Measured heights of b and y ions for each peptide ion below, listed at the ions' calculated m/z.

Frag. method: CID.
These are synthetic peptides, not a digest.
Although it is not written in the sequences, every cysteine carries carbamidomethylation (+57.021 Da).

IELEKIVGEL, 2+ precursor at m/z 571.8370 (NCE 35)
243.134 579 b_2
261.145 20 y_2
318.166 210 y_3
356.218 90 b_3
413.258 10 b_7(2+)
417.234 150 y_4
441.768 40 b_8(2+)
450.774 80 y_8(2+)
485.261 110 b_4
506.290 270 b_9(2+)
515.295 20 y_9(2+)
530.318 50 y_5
613.356 50 b_5
658.413 140 y_6
726.440 200 b_6
787.456 230 y_7
825.508 629 b_7
882.529 90 b_8
900.540 999 y_8
1011.572 180 b_9
1029.583 60 y_9

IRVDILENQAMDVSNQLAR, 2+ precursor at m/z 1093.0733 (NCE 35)
369.261 10 b_3
484.288 300 b_4
487.299 20 y_4
541.304 20 b_9(2+)
552.777 20 y_10(2+)
597.372 50 b_5
601.342 30 y_5
688.374 80 y_6
710.456 70 b_6
738.349 10 y_13(2+)
787.442 999 y_7
839.499 260 b_7
902.469 90 y_8
913.957 20 b_16(2+)
953.541 80 b_8
958.481 10 y_17(2+)
970.499 120 b_17(2+)
1033.510 80 y_9
1036.531 30 y_18(2+)
1081.600 40 b_9
1104.547 70 y_10
1152.637 40 b_10
1232.605 50 y_11
1283.678 80 b_11
1346.648 310 y_12
1398.705 869 b_12
1475.691 80 y_13
1497.773 60 b_13
1584.805 20 b_14
1588.775 80 y_14
1698.848 30 b_15
1701.859 230 y_15
1816.886 20 y_16
1826.906 10 b_16
1915.954 30 y_17
1939.991 10 b_17

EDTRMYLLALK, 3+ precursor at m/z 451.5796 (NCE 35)
147.113 20 y_1
222.663 110 y_4(2+)
260.197 60 y_2
279.205 190 y_5(2+)
331.234 350 y_3
360.736 70 y_6(2+)
398.668 10 b_6(2+)
426.257 40 y_7(2+)
444.318 809 y_4
504.307 60 y_8(2+)
511.752 10 b_8(2+)
554.831 40 y_9(2+)
557.402 999 y_5
720.465 180 y_6
851.506 20 y_7

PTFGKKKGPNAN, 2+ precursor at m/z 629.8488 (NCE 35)
199.108 50 b_2
346.176 40 b_3
364.706 10 y_7(2+)
403.198 40 b_4
415.194 120 y_4
428.754 50 y_8(2+)
457.264 60 y_9(2+)
471.282 40 b_9(2+)
472.215 240 y_5
528.303 260 b_10(2+)
531.293 999 b_5
563.822 669 b_11(2+)
581.322 310 y_11(2+)
600.310 330 y_6
659.388 190 b_6
728.405 400 y_7
787.482 360 b_7
844.504 120 b_8
856.500 120 y_8
913.521 240 y_9
941.557 20 b_9
1055.600 20 b_10
1060.590 130 y_10
1126.637 20 b_11
1161.637 30 y_11

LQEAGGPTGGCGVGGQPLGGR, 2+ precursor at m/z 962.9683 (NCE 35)
289.162 80 y_3
371.193 50 b_3
402.246 30 y_4
442.230 40 b_4
499.299 979 y_5
556.273 50 b_6
627.357 90 y_6
684.379 210 y_7
685.336 90 y_15(2+)
713.846 110 y_16(2+)
741.400 949 y_8
742.357 320 y_17(2+)
754.373 90 b_8
777.876 230 y_18(2+)
811.394 60 b_9
840.469 110 y_9
842.397 380 y_19(2+)
868.416 50 b_10
897.490 330 y_10
906.426 60 y_20(2+)
1028.447 110 b_11
1057.521 150 y_11
1085.468 40 b_12
1114.542 310 y_12
1171.564 470 y_13
1184.536 470 b_13
1241.558 100 b_14
1272.611 40 y_14
1298.579 70 b_15
1369.664 430 y_15
1426.686 999 y_16
1483.707 410 y_17
1523.691 10 b_17
1554.744 150 y_18
1636.775 220 b_18
1683.787 80 y_19
1693.796 50 b_19
1750.818 50 b_20

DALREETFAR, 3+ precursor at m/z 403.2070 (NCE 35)
175.119 80 y_1
187.071 230 b_2
197.116 30 y_3(2+)
228.632 20 b_4(2+)
246.156 80 y_2
247.640 50 y_4(2+)
293.153 20 b_5(2+)
300.155 40 b_3
312.161 10 y_5(2+)
357.674 130 b_6(2+)
376.682 20 y_6(2+)
393.224 180 y_3
408.198 40 b_7(2+)
454.733 220 y_7(2+)
456.257 30 b_4
481.733 20 b_8(2+)
494.272 170 y_4
511.275 999 y_8(2+)
517.251 20 b_9(2+)
546.793 20 y_9(2+)
585.299 10 b_5
714.342 20 b_6
815.389 10 b_7

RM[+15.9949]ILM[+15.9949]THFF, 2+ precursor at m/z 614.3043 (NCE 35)
304.144 10 b_2
313.155 180 y_2
389.701 30 b_6(2+)
417.228 110 b_3
450.214 180 y_3
458.231 999 b_7(2+)
530.312 60 b_4
531.765 679 b_8(2+)
551.261 280 y_4
677.347 100 b_5
698.297 40 y_5
778.395 150 b_6
811.381 20 y_6
915.454 200 b_7
1062.522 10 b_8
1071.500 10 y_8

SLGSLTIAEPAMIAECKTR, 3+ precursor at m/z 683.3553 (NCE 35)
201.123 20 b_2
258.145 20 b_3
345.177 20 b_4
458.261 40 b_5
504.752 20 y_8(2+)
540.270 20 y_9(2+)
559.309 40 b_6
564.292 10 y_4
588.797 180 y_10(2+)
653.318 220 y_11(2+)
672.393 60 b_7
688.837 30 y_12(2+)
693.335 30 y_5
743.430 20 b_8
745.379 340 y_13(2+)
764.372 40 y_6
795.903 789 y_14(2+)
852.445 260 y_15(2+)
877.456 30 y_7
886.950 20 b_17(2+)
895.961 130 y_16(2+)
924.471 999 y_17(2+)
1008.497 20 y_8
1176.586 20 y_10

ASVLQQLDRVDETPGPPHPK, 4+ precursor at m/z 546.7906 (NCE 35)
159.076 10 b_2
239.642 100 y_4(2+)
244.166 40 y_2
258.145 40 b_3
288.169 30 y_5(2+)
365.206 480 y_7(2+)
371.229 50 b_4
415.730 50 y_8(2+)
443.902 10 y_12(3+)
478.277 30 y_4
480.251 30 y_9(2+)
482.244 90 y_13(3+)
499.287 30 b_5
506.283 50 b_9(2+)
519.939 50 y_14(3+)
537.764 100 y_10(2+)
562.625 80 y_15(3+)
575.330 80 y_5
587.299 40 y_11(2+)
605.311 300 y_16(3+)
613.330 40 b_11(2+)
627.346 20 b_6
632.352 60 y_6
643.006 999 y_17(3+)
647.666 30 b_18(3+)
665.349 20 y_12(2+)
676.029 689 y_18(3+)
677.852 90 b_12(2+)
680.017 20 b_19(3+)
705.039 120 y_19(3+)
722.863 20 y_13(2+)
728.376 110 b_13(2+)
729.404 170 y_7
740.430 20 b_7
779.405 10 y_14(2+)
805.413 20 b_15(2+)
843.434 40 y_15(2+)

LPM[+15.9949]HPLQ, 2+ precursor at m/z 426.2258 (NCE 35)
147.076 270 y_1
211.144 70 b_2
260.160 20 y_2
296.649 10 b_5(2+)
321.157 10 y_5(2+)
353.191 70 b_6(2+)
357.213 370 y_3
358.180 70 b_3
369.684 999 y_6(2+)
494.272 20 y_4
495.238 340 b_4
592.291 80 b_5
641.308 150 y_5
705.375 609 b_6
738.360 140 y_6

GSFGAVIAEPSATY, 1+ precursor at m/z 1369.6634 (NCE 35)
519.256 40 b_6
538.251 250 y_5
632.340 80 b_7
667.293 170 y_6
703.377 100 b_8
738.330 120 y_7
832.420 849 b_9
851.415 130 y_8
929.473 40 b_10
950.483 30 y_9
1016.505 70 b_11
1078.542 20 y_11
1087.542 380 b_12
1188.589 999 b_13
1225.610 20 y_12

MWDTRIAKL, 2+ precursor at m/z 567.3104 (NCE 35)
260.197 91 y_2
300.713 68 y_5(2+)
318.127 182 b_2
331.234 68 y_3
351.237 23 y_6(2+)
402.197 45 b_6(2+)
408.751 136 y_7(2+)
433.154 159 b_3
437.716 91 b_7(2+)
444.318 114 y_4
501.763 999 b_8(2+)
534.202 68 b_4
600.419 23 y_5
690.303 91 b_5
701.467 250 y_6
803.387 114 b_6
816.494 500 y_7
874.424 545 b_7
1002.573 114 y_8

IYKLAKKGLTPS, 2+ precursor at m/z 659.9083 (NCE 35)
203.103 210 y_2
277.155 30 b_2
301.679 20 y_6(2+)
304.150 110 y_3
359.237 10 b_6(2+)
401.245 50 y_8(2+)
405.250 90 b_3
417.234 10 y_4
423.284 20 b_7(2+)
451.795 20 b_8(2+)
457.787 110 y_9(2+)
474.256 40 y_5
508.337 50 b_9(2+)
518.334 280 b_4
521.835 609 y_10(2+)
558.861 340 b_10(2+)
589.371 270 b_5
602.351 300 y_6
603.366 410 y_11(2+)
607.387 999 b_11(2+)
717.466 110 b_6
730.446 260 y_7
801.483 400 y_8
845.561 130 b_7
902.582 20 b_8
914.567 490 y_9
1015.666 200 b_9
1042.662 150 y_10
1116.714 729 b_10